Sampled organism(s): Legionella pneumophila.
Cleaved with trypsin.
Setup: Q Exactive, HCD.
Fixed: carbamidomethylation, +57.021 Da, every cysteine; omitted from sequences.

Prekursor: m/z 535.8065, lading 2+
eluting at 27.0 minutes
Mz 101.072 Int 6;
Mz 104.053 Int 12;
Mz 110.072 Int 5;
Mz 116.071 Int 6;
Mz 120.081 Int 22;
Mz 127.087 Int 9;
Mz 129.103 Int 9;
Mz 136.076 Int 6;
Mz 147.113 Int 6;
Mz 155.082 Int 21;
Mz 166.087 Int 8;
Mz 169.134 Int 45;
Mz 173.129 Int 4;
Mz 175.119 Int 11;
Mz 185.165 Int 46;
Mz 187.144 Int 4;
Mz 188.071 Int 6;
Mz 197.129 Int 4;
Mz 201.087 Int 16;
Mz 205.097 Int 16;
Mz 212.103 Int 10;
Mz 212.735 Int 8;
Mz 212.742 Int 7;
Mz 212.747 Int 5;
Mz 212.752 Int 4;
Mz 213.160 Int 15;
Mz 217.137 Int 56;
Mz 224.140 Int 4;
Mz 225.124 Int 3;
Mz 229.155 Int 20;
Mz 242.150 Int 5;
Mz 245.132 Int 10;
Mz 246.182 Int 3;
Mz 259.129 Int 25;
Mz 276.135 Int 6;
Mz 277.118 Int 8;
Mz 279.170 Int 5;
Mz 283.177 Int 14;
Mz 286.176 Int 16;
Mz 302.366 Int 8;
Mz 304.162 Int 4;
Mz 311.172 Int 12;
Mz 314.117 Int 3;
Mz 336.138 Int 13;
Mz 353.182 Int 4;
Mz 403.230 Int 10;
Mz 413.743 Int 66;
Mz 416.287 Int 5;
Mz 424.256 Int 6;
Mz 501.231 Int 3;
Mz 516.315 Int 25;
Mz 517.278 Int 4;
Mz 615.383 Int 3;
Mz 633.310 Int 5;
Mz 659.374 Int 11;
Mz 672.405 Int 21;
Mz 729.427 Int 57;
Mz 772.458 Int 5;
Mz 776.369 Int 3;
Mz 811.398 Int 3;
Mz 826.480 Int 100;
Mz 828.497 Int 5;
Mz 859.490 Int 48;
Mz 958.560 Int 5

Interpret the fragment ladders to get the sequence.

With a charge of 2+, the precursor at m/z 535.8065 amounts to 1069.598 Da as a neutral molecule.

y series, C-terminal residue first, counted from water plus a proton (19.018):
y1 175.119: +156.101 = R
y2 304.162: +129.043 = E
y3 403.230: +99.068 = V
y4 516.315: +113.085 = L/I
y5 615.383: +99.068 = V
y6 672.405: +57.022 = G
y7 729.427: +57.022 = G
y8 826.480: +97.053 = P
What remains between the final y ion and the whole peptide (MH+)? 244.13 = a gap, perhaps F + P, or L/I + M

Reading, N- to C-terminus: [gap 244.13]PGGVLVER (unresolved stretches are given as masses). L is written for L/I.

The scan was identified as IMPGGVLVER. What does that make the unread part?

244.13: IM, 244.125 by calculation
Peptide mass: 1069.595 Da (calculated).

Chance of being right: 0.99
Identified fragments: 175.12 y1, 304.16 y2, 403.23 y3, 516.32 y4, 615.38 y5, 672.41 y6, 729.43 y7, 826.48 y8, 413.74 y8++, 245.13 b2, 217.14 a2, 127.09 int PG-CO, 155.08 int PG, 185.17 int VL-CO, 212.10 int PGG, 213.16 int VL, 311.17 int PGGV, 424.26 int PGGVL, 104.05 imm(M)